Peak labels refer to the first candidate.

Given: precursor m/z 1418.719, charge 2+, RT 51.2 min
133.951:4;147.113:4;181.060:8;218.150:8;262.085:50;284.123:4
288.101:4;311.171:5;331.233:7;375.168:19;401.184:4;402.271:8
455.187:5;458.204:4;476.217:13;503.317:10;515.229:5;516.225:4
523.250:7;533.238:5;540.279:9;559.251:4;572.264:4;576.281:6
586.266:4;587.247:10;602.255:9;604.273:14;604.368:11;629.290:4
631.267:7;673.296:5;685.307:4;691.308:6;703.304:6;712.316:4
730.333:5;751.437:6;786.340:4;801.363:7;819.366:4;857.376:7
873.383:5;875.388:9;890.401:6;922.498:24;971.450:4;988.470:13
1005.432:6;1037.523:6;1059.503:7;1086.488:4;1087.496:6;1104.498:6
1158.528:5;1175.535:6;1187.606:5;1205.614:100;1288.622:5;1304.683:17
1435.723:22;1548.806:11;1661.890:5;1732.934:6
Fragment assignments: y1 +K at 147.113; y2 +A at 218.150; y3 +I at 331.233; y4 +A at 402.271; y5 +T at 503.317; y6 +T at 604.368; y7 +F at 751.437; y9 +GN at 922.498; y10 +D at 1037.523; y12 +PA at 1205.614; y13 +V at 1304.683; y14 +M at 1435.723; y15 +I at 1548.806; y16 +L at 1661.890; y17 +A at 1732.934; b2 +NM(ox) at 262.085; b3 +I at 375.168; b4 +T at 476.217; b5 +G at 533.238; b6 +A at 604.273; b7 +S at 691.308; b8 +Q at 819.366; b9 +A at 890.401; b10 +D at 1005.432; b11 +V at 1104.498; b12 +A at 1175.535; b13 +L at 1288.622; y12-H2O at 1187.606; b3-CH4SO at 311.171; b4-H2O at 458.204; b5-H2O at 515.229; b6-CH4SO at 540.279; b6-H2O at 586.266; b6-NH3 at 587.247; b7-H2O at 673.296; b8-H2O at 801.363; b9-NH3 at 873.383; b11-H2O at 1086.488; a6 at 576.281; int(PAD) at 284.123; int(PADGN) at 455.187; int(PADGNF) at 602.255; b11-H2O+i at 1087.496
Candidate: NM(ox)ITGASQADVALIMVPADGNFTTAIAK - 0.99
Modifications: oxidation on M2
Formula: C122H202N32O41S2
Calculated monoisotopic mass: 2835.4147 Da
Share of listed intensity explained: 80%
Precursor neutral mass: 2835.423 Da

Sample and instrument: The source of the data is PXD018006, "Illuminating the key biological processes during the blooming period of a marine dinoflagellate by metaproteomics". The sample originates from Prorocentrum donghaiense. Conditions of this sample: material: cells (field phytoplankton); setting: coastal sea, dinoflagellate bloom area; extract: tryptic peptides, high-pH reversed-phase fraction. Peptides were generated by digestion with trypsin. Instrument: Q Exactive HF (fragmentation by HCD).